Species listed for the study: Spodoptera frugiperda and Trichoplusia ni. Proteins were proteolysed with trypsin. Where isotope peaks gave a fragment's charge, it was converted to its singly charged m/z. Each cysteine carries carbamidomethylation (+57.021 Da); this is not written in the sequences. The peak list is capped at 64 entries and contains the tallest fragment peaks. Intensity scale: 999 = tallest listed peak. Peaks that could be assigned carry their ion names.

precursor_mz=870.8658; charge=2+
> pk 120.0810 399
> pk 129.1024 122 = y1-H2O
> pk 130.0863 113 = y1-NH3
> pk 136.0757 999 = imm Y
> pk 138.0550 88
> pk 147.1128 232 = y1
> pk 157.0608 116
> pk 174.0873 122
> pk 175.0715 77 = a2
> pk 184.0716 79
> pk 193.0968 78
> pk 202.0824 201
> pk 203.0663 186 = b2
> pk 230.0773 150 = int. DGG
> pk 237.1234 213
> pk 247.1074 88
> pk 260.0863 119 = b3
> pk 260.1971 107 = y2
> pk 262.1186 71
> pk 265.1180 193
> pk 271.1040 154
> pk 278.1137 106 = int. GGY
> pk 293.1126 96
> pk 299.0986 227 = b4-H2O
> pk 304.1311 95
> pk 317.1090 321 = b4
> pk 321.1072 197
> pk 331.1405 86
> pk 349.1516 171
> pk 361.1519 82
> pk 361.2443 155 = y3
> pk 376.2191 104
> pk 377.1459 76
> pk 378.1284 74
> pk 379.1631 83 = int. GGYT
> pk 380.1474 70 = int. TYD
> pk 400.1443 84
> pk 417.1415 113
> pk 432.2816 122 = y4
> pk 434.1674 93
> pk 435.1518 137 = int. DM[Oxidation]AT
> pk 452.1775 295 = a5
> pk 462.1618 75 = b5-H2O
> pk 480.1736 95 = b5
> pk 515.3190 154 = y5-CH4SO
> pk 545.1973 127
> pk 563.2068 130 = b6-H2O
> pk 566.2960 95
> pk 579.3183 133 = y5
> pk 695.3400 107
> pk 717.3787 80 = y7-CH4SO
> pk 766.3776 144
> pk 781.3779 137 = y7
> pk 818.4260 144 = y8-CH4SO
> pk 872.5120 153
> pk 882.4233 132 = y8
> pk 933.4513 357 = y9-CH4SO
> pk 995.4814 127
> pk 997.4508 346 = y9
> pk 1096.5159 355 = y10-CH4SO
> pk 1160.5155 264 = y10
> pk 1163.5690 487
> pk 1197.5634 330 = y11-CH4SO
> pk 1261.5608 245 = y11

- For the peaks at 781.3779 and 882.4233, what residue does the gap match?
  The match is threonine (T): gap 101.0454, residue mass 101.0477.

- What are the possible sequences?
  SDGGYTYDTSDM[Oxidation]ATIK
Estimated confidence: almost certain